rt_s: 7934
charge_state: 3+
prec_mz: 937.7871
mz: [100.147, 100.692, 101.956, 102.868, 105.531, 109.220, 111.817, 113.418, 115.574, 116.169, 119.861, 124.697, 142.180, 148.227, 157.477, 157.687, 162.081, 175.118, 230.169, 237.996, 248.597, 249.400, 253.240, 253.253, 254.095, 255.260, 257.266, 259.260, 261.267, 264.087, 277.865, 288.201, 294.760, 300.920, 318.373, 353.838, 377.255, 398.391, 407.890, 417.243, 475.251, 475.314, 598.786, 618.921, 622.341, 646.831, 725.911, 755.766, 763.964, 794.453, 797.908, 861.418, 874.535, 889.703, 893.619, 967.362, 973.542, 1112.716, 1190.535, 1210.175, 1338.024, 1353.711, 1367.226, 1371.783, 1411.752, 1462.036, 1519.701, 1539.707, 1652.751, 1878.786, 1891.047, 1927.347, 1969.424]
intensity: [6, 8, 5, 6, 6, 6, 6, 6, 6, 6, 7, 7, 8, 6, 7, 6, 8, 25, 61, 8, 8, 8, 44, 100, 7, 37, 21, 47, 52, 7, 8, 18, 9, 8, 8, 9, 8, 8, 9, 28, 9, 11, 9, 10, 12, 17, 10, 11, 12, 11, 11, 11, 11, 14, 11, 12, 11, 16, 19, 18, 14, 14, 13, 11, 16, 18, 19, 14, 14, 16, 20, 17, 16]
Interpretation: [+229.1629]-MNK[+229.1629]TEDDELSAEELSEDEIR (high)
PTMs: a TMT 6/10/11-plex tag on the N-terminus and a TMT 6/10/11-plex tag on K3 | Monoisotopic mass: 2810.3533 Da | Mass error: -4.9 ppm | Backbone bonds with an ion: 8 of 19 | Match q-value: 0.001 | Protein: DNA replication licensing factor MCM7 (MCM7, A0A8B6GN57) | Position in protein: 308-327 | Observed mass: 2810.339 Da
Peak identities: y1 175.118, cleaved tag 230.169, y2 288.201, y3 417.243, b2 475.251, b7 2+ 646.831, y7 861.418, y10 1190.535, y13 1519.701, y16 1878.786

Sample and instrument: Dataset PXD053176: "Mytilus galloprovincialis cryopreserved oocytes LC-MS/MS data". In terms of species, the sample is from Mytilus galloprovincialis. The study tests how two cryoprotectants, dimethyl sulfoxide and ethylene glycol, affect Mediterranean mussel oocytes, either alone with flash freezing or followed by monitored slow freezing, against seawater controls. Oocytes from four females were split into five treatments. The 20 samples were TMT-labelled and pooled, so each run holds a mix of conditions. The peptides come from proteins digested with trypsin. MS used: LTQ Orbitrap Elite.